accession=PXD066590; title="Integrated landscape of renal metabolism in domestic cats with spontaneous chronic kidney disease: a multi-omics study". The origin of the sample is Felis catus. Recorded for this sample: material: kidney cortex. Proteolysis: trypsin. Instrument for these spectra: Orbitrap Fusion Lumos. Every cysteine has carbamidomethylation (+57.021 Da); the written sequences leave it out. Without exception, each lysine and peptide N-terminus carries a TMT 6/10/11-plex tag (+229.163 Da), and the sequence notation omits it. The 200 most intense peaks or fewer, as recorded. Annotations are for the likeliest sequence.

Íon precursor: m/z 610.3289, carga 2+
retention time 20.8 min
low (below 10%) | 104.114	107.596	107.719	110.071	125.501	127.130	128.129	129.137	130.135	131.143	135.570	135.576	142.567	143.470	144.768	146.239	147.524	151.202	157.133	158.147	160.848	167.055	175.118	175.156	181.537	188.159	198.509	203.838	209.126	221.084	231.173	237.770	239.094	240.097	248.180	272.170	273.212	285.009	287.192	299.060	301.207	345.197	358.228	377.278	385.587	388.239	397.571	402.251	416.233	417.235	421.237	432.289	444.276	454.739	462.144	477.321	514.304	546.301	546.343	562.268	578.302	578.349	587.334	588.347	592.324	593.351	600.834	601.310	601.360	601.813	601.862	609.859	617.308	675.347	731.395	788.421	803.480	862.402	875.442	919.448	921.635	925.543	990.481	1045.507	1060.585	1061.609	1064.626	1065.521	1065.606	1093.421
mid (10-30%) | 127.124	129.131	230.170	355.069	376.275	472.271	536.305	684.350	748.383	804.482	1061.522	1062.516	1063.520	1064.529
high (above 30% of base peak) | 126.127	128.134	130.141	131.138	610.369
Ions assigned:
m/z 376.275: y1 +K
m/z 536.305: y2 +C
m/z 748.383: y4 +PD
m/z 919.448: y6 +GN
m/z 301.207: b1 +A
m/z 358.228: b2 +G
m/z 472.271: b3 +N
m/z 684.350: b5 +PD
m/z 273.212: a1
m/z 444.276: a3
m/z 601.813: prec-17^2
m/z 230.170: intact tag
m/z 126.127: reporter ion
m/z 127.124: reporter ion
m/z 127.130: reporter ion
m/z 128.129: reporter ion
m/z 128.134: reporter ion
m/z 129.131: reporter ion
m/z 129.137: reporter ion
m/z 130.135: reporter ion
m/z 130.141: reporter ion
m/z 131.138: reporter ion
m/z 131.143: reporter ion
m/z 231.173: intact tag isotope
m/z 377.278: y1 isotope
Proposed sequence: AGNPDCK (0.90)
Theoretical neutral mass: 1218.6433 Da | Precursor mass error: -0.0 ppm | Share of listed intensity explained: 45% | Bonds covered: 5 of 6 | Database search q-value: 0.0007 | Observed mass: 1218.643 Da